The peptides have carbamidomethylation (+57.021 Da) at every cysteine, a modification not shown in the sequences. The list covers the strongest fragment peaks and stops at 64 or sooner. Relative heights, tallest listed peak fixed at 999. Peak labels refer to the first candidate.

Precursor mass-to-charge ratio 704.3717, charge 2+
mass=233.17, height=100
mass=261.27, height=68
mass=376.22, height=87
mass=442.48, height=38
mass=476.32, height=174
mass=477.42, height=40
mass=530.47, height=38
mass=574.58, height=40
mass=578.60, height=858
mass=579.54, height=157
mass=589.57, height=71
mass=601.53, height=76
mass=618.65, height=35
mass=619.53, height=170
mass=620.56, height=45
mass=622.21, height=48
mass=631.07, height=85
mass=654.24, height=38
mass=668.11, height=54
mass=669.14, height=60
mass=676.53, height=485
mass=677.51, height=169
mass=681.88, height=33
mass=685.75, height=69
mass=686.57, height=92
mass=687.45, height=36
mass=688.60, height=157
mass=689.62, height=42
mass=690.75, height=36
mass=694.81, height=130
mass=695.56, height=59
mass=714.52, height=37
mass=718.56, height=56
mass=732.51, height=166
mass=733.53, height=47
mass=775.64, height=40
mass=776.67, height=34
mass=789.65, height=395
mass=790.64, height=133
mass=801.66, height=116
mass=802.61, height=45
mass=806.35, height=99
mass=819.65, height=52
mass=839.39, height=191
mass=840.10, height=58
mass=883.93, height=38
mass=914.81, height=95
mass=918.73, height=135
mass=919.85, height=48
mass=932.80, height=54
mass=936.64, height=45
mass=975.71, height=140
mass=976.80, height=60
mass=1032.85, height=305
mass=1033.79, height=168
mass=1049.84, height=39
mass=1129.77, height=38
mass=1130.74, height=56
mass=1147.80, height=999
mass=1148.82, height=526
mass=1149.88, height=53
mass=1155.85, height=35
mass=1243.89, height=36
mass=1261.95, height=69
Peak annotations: a(2) 233.17, b(2) 261.27, b(3) 376.22, y(4) 476.32, y(4) iso1 477.42, y(11)^2 574.58, y(5) 589.57, b(6)-H2O 601.53, b(6) 619.53, b(6) iso1 620.56, y(12)^2 631.07, y(6) 676.53, y(6) iso1 677.51, parent-H2O^2 695.56, b(7)-H2O 714.52, b(7) 732.51, b(7) iso1 733.53, y(7) 789.65, y(7) iso1 790.64, b(8)-H2O 801.66, b(8)-H2O iso1 802.61, b(8) 819.65, b(9)-H2O 914.81, y(8) 918.73, y(8) iso1 919.85, b(9) 932.80, y(9) 975.71, y(9) iso1 976.80, y(10) 1032.85, y(10) iso1 1033.79, y(11)-H2O 1129.77, y(11) 1147.80, y(11) iso1 1148.82, b(12) 1261.95
Suggested sequence: FLDGGEISISELK
Confidence in the match: confident
Alternative assignments: none found
Bond coverage: 10 of 12; Source protein: Elongation factor G (fusA, Q6MU82); Order not shown by the fragments: S10-L12

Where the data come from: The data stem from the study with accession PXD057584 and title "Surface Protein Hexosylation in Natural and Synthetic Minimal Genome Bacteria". Organisms in this study: Mycoplasmoides genitalium G37 and Mycoplasma mycoides subsp. capri str. GM12. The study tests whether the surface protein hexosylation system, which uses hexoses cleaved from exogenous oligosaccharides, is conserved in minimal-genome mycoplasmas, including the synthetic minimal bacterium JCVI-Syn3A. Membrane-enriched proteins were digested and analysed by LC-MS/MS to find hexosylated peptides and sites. Sample conditions: strain: JCVI-Syn3A; material: membrane-enriched cell fraction; genotype: synthetic minimal genome; medium: SP4 medium with 3 mg/mL maltose; time: stationary phase; extract: trypsin/Lys-C digest, C18 cleanup. Proteolytic enzyme: trypsin. The instrument used was LTQ Orbitrap Velos Pro. Fragments were measured at unit resolution, so match them within 0.5 m/z.